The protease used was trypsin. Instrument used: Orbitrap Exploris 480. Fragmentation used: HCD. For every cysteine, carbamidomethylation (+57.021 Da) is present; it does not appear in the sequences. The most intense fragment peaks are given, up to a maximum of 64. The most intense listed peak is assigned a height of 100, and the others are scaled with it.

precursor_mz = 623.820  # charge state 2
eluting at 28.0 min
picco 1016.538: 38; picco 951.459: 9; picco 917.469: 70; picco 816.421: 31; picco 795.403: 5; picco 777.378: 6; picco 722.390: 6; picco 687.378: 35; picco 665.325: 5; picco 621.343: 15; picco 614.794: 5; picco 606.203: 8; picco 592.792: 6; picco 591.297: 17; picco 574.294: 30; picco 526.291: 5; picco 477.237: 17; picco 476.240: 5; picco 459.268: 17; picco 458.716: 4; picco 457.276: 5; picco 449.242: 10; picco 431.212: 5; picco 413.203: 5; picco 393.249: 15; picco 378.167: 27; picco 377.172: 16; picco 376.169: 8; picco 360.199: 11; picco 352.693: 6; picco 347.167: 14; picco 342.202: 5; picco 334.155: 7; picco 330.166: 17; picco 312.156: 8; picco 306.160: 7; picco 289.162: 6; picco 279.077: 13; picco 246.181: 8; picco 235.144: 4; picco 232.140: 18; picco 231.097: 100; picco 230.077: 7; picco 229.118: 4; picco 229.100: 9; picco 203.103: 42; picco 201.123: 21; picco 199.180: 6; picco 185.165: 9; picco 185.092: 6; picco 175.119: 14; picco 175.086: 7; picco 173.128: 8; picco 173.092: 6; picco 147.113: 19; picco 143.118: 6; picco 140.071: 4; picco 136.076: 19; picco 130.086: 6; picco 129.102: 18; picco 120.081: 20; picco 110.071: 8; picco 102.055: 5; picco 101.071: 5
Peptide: TEVTEIDVAGGR
Reliability: 0.50
Also possible: TEVTELDVAGGR [0.50]
The sequence fits with Ile and with Leu.
Measured neutral mass: 1245.625 Da
Fragment annotation (best match): 102.055 (imm E), 173.128 (VT-CO internal), 175.119 (y1), 201.123 (VT internal), 203.103 (a2), 229.118 (EV internal), 231.097 (b2), 232.140 (y2), 289.162 (y3), 312.156 (b3-H2O), 330.166 (b3), 360.199 (y4), 413.203 (b4-H2O), 431.212 (b4), 459.268 (y5), 574.294 (y6), 687.378 (y7), 816.421 (y8), 917.469 (y9), 1016.538 (y10)